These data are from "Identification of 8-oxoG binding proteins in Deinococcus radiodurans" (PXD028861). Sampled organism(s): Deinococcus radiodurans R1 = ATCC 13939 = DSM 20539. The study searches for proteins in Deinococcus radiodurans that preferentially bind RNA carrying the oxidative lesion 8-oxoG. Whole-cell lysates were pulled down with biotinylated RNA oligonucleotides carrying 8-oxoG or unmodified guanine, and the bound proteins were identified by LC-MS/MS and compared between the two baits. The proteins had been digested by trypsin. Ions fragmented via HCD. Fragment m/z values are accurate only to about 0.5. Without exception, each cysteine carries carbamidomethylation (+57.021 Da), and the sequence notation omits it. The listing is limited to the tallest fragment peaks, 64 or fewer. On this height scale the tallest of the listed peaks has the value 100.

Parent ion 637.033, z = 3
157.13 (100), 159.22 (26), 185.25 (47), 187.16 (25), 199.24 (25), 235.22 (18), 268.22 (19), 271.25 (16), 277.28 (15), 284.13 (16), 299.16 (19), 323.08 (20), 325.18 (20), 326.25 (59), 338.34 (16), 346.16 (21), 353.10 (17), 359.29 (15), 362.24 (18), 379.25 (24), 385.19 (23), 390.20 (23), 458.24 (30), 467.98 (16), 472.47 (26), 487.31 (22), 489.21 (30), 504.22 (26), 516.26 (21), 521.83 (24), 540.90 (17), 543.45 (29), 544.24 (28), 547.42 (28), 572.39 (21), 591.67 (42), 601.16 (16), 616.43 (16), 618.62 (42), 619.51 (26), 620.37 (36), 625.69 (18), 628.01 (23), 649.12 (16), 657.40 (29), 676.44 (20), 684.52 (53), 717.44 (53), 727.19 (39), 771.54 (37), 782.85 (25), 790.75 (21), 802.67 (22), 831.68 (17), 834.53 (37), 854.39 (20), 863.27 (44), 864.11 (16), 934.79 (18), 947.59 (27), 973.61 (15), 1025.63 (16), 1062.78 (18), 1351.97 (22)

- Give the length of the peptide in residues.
  18 amino acid residues.

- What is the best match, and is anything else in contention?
  ALGSQTTSTQHILLGIIR
Posterior probability: 0.99

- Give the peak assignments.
  a2 or y1-H2O 157.13 | b2 185.25 | y2-NH3 271.25 | y4 458.24 | y8²⁺ 467.98 | y12²⁺ 676.44 | y6 684.52 | b14-H2O²⁺ 717.44 | y13²⁺ 727.19 | b16-H2O²⁺ 802.67 | y15²⁺ 834.53 | y16²⁺ 863.27 | y8 934.79 | y9 1062.78 | y12 1351.97

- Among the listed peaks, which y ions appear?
  y4, y6, y8, y9, y12, y13, y15 and y16.

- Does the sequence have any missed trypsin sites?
  No, none.

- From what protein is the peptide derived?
  ATP-dependent Clp protease, ATP-binding subunit ClpC (DR_1117, Q9RVB2), residues 97 to 114.

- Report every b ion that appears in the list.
  b2.